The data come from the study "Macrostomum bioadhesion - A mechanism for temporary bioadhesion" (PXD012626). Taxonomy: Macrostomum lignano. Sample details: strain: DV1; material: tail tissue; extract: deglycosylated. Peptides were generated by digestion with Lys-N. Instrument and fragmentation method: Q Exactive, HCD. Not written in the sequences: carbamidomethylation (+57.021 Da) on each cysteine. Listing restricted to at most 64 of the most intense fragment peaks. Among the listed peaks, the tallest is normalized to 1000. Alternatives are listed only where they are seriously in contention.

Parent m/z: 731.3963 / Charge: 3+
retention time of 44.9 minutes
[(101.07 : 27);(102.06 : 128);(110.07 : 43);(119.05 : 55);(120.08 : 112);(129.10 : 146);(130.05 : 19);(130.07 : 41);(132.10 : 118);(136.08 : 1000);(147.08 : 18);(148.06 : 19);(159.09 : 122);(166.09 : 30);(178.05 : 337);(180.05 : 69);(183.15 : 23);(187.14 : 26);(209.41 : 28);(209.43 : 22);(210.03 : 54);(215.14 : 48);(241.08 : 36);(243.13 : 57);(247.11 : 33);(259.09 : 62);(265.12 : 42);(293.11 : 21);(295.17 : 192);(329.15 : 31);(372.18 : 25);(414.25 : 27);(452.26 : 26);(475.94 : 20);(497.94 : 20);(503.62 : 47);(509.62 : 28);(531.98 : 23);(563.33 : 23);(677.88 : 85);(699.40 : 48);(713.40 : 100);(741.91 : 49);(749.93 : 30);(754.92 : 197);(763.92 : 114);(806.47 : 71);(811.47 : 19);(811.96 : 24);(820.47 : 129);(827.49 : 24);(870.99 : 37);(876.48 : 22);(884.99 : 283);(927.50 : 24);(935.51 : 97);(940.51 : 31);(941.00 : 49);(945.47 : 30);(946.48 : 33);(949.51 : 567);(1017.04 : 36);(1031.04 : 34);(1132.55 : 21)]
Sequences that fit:
  KGRLRTDLANTQATLEEYL - 0.99
Mods: none | Calculated monoisotopic mass: 2191.1597 Da | Intensity explained: 66% | Backbone bonds with an ion: 9 of 18 | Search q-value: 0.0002 | Observed mass: 2191.167 Da | Order not shown by the fragments: K1-D7, L8-N10, T11-Q12
Identified fragments:
m/z 136.08: Imm-Y
m/z 949.51: b17++
m/z 884.99: b16++
m/z 754.92: b14-H2O++
m/z 295.17: y2
m/z 820.47: b15++
m/z 102.06: Imm-E
m/z 132.10: y1
m/z 763.92: b14++
m/z 713.40: b13++
m/z 677.88: b12++
m/z 259.09: int. EE
m/z 243.13: int. LE
m/z 941.00: b17-NH3++
m/z 215.14: int. TL
m/z 265.12: int. EY-CO
m/z 241.08: int. EE-H2O
m/z 1031.04: b18++
m/z 940.51: b17-H2O++
m/z 414.25: b7++
m/z 101.07: Imm-Q
m/z 187.14: int. TL-CO
m/z 372.18: int. LEE
m/z 811.96: b15-NH3++
m/z 827.49: b7
m/z 563.33: b10++
m/z 876.48: b16-NH3++
m/z 293.11: int. EY
m/z 811.47: b15-H2O++